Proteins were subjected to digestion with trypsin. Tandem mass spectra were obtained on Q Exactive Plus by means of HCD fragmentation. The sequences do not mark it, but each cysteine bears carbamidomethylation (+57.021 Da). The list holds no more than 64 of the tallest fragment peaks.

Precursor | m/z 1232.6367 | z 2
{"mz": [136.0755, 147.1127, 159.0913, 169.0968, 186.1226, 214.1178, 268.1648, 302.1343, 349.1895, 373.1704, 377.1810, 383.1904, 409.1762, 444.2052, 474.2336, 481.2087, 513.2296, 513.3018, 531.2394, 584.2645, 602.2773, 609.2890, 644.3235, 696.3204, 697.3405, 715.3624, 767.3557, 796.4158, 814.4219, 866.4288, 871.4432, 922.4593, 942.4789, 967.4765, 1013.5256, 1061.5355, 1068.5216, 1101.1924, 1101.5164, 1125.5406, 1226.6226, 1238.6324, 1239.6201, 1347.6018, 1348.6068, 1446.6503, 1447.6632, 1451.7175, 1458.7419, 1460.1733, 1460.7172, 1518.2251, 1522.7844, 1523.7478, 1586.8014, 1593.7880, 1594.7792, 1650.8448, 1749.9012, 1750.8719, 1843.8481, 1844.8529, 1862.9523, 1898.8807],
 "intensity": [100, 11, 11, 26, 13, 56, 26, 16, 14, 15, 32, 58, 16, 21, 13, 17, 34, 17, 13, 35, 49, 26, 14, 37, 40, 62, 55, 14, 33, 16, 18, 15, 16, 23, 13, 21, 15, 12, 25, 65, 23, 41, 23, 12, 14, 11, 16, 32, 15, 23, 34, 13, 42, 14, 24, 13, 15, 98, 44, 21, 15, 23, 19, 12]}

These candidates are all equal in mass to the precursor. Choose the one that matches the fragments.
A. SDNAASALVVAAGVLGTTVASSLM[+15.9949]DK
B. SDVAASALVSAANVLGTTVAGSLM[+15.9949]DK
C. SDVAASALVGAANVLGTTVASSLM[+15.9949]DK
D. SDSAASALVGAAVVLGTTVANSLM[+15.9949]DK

C, i.e. SDVAASALVGAANVLGTTVASSLM[+15.9949]DK.

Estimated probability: 99%
Ion assignments: y1+ = 147.1127, int(NV-CO) = 186.1226, int(NV) = 214.1178, b3+ = 302.1343, b4+ = 373.1704, y3+ = 409.1762, b5+ = 444.2052, b6-H2O+ = 513.2296, b6+ = 531.2394, b7-H2O+ = 584.2645, b7+ = 602.2773, y5+ = 609.2890, y6+ = 696.3204, b8-H2O+ = 697.3405, b8+ = 715.3624, y7+ = 767.3557, b9-H2O+ = 796.4158, b9+ = 814.4219, y8+ = 866.4288, b10+ = 871.4432, b11+ = 942.4789, y9+ = 967.4765, b12+ = 1013.5256, y10+ = 1068.5216, y11+ = 1125.5406, b14+ = 1226.6226, y12+ = 1238.6324, y14+ = 1451.7175, y15+ = 1522.7844, y16+ = 1593.7880, y16+ iso1 = 1594.7792, y17+ = 1650.8448, y18+ = 1749.9012, y19+ = 1862.9523